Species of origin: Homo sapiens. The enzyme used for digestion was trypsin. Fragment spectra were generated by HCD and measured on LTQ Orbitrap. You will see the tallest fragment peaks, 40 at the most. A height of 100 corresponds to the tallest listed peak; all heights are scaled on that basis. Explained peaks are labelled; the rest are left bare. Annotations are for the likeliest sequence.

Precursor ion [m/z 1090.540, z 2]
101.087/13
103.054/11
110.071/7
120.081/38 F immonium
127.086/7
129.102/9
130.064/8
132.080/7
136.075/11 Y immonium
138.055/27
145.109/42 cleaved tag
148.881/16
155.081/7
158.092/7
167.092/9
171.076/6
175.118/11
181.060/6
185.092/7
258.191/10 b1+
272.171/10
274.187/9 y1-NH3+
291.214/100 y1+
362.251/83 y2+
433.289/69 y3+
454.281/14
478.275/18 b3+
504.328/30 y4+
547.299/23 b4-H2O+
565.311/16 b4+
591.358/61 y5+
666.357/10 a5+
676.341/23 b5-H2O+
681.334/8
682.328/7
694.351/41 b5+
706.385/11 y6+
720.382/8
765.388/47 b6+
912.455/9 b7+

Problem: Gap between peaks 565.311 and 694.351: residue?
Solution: Between the peaks lies a gap of 129.040, matching glutamate (E), for which the residue mass is 129.043.

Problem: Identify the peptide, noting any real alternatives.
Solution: [iTRAQ4plex]-LYGSEAFATDFQDSAAAK[iTRAQ4plex]
Conf.: firm, 99%

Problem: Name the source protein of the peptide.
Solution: Alpha-1-antichymotrypsin (SERPINA3, P01011), residues 160 to 177.